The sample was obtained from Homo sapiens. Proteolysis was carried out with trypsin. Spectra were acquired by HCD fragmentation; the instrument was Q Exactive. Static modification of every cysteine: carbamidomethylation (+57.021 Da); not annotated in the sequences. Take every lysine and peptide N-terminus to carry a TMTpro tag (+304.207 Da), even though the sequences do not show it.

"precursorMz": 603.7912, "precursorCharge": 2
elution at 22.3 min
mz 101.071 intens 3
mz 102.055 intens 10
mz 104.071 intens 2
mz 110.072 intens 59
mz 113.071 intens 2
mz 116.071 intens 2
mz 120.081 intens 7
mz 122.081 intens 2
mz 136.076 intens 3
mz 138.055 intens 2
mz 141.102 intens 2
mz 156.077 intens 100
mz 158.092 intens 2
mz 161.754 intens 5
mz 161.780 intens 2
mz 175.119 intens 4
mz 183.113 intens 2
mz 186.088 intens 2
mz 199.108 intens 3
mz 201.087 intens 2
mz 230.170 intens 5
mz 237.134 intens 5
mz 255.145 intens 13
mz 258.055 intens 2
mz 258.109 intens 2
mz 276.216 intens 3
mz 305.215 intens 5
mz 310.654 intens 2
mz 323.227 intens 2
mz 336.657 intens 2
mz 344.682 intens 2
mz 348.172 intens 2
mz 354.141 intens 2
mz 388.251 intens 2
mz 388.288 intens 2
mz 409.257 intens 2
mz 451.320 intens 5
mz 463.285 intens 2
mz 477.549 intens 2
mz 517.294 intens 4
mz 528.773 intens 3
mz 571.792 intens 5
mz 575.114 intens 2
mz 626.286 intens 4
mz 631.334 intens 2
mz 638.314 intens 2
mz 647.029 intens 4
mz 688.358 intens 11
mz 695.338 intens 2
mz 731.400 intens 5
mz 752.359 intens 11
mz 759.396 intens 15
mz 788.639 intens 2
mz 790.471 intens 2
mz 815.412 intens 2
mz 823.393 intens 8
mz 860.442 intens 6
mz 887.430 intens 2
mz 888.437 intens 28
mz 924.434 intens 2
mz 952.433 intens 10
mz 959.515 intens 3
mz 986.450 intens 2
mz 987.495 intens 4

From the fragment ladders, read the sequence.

With m/z 603.7912 and charge 2+, the precursor has a neutral mass of 1205.568 Da.

y ladder, starting at 19.018 for water plus a proton, read from the C-terminus:
y1 156.077: +137.059 = H
y2 255.145: +99.068 = V
y? 626.286: +371.141 = residues not identified by this step
From the final y ion to the full peptide (MH+): 580.29 = a mass that would fit E + M(+15.99), after taking off the terminal +304.21

b ladder as read from the N-terminus, with a proton (1.007) as the base:
b? 638.314: +637.307 = a mass that would fit M(+15.99) + W, after taking off the terminal +304.21
b? 695.338: +57.024 = G
b? 752.359: +57.021 = G
b? 823.393: +71.034 = A
b? 952.433: +129.040 = E
Last b ion to whole peptide (MH+, less water): 236.13 = a mass that would fit H + V

Across the two ladders, b 638.314 to the complement of y 626.286: 57.02 = G

The steps fix {580.29}GGGAEVH, where a mass stands for residues that they leave open.

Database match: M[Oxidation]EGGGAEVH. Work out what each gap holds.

Gap 580.29 -> [TMTpro]-M[Oxidation]E (580.285)
Peptide mass: 1205.567 Da (calculated).

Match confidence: very strong, 99%
Explained peaks:
* 156.077 = y1+
* 110.072 = imm. H
* 888.437 = b7-CH4SO+
* 759.396 = b6-CH4SO+
* 255.145 = y2+
* 752.359 = b5+
* 688.358 = b5-CH4SO+
* 952.433 = b7+
* 102.055 = imm. E
* 823.393 = b6+
* 571.792 = parent-CH4SO++
* 237.134 = y2-H2O+
* 305.215 = whole tag
* 517.294 = b2-CH4SO+
* 626.286 = y7+
* 258.109 = int. GAE
* 631.334 = b4-CH4SO+
* 638.314 = b3+
* 186.088 = int. GGA
* 695.338 = b4+
* 201.087 = int. AE